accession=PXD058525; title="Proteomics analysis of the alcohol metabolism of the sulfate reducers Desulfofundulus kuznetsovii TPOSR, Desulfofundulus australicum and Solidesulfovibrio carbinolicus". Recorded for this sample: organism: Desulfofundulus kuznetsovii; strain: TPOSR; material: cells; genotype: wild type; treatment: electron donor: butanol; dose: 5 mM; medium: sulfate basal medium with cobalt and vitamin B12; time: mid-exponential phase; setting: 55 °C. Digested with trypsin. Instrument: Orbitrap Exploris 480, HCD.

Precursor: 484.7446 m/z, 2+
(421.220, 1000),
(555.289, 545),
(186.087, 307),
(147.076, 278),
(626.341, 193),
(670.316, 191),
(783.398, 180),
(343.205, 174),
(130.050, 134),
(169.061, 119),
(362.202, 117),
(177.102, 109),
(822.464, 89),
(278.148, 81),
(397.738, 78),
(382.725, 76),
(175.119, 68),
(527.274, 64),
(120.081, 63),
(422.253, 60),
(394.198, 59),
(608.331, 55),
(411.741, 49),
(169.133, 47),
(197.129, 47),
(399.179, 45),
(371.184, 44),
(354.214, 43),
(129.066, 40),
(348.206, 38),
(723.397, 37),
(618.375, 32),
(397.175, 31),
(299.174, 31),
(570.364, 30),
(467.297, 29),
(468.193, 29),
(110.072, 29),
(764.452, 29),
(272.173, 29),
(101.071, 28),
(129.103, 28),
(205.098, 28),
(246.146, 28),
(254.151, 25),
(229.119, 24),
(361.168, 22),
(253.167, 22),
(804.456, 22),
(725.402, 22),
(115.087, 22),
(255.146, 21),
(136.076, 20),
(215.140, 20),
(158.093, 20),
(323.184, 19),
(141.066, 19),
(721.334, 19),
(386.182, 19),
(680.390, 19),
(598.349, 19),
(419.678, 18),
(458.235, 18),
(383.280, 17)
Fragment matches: y5 at 555.289, b2 at 186.087, y6 at 670.316, y7 at 783.398, y3 at 343.205, b2-NH3 at 169.061, y5++ at 278.148, y1 at 175.119, b4-NH3 at 397.175, b3 at 299.174, y2 at 272.173, immonium Q at 101.071, y2-NH3 at 255.146, a2 at 158.093, y4 at 458.235
Plausible peptides:
1. GQIDPDAPR, firm, 99%
Elemental formula: C40H65N13O15
Calculated monoisotopic mass: 967.4723 Da
Mass error: +2.4 ppm
Intensity explained: 35%
Backbone bonds with an ion: 7 of 8
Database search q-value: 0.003
Source protein: Probable membrane transporter protein (SAMN02745219_00146, A0A1M6AHI6)
Protein positions: 67-75
Residues whose order the peaks leave open: G1-Q2